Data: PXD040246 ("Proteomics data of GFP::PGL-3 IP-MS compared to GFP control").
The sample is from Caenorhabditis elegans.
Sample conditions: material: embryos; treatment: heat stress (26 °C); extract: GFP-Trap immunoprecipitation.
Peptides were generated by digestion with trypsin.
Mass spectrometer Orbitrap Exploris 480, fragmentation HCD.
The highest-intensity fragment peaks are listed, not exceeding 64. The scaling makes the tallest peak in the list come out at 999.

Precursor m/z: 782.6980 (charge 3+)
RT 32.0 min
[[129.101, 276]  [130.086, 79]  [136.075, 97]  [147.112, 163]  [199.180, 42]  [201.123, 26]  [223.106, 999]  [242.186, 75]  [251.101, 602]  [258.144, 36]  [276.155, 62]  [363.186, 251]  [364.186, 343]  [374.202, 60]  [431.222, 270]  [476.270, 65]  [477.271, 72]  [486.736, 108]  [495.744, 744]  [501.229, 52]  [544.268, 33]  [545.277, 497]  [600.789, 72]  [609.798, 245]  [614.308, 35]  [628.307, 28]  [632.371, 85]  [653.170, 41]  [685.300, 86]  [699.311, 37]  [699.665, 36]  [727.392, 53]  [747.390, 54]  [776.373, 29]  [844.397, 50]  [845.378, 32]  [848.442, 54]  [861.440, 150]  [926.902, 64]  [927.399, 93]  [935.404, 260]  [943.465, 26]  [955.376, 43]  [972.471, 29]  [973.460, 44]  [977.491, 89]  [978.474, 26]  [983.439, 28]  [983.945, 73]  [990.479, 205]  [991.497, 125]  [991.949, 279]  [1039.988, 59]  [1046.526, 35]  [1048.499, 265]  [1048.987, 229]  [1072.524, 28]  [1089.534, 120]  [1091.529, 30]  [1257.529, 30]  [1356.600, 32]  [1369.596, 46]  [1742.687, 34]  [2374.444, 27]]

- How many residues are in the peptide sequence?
  It has 19 residues.

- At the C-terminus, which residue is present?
  Lysine, written K.

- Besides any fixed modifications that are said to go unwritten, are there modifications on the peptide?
  Yes. To report: trioxidation on C9.

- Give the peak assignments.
  147.11 y1 +K, 276.16 y2 +E, 363.19 y3 +S, 476.27 y4 +I, 632.37 y5 +R, 747.39 y6 +D, 374.20 y6++, 861.44 y7 +N, 431.22 y7++, 990.48 y8 +E, 495.74 y8++, 1089.53 y9 +V, 545.28 y9++, 609.80 y10++ +E, 1369.60 y11 +C(triox), 685.30 y11++, 935.40 y15++, 991.95 y16++ +L, 1048.50 y17++ +L, 251.10 b2 +SY, 364.19 b3 +L, 477.27 b4 +L, 848.44 b7 +KNE, 977.49 b8 +E, 1257.53 b10 +C(triox)E, 1356.60 b11 +V, 129.10 y1-H2O, 130.09 y1-NH3, 258.14 y2-H2O, 972.47 y8-H2O, 973.46 y8-NH3, 486.74 y8-H2O++, 1072.52 y9-NH3, 600.79 y10-H2O++, 1039.99 y17-NH3++, 926.90 b15-H2O++, 927.40 b15-NH3++, 983.44 b16-H2O++, 983.95 b16-NH3++, 223.11 a2, 201.12 int(IS), 242.19 int(LK), 501.23 int(KNEE), 136.08 imm. Y

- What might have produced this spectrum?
  SYLLKNEEC(triox)EVENDRISEK [0.90]

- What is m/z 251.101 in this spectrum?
  You are looking at b2 at m/z 251.101, which corresponds to the first 2 residues (SY), charge 1+.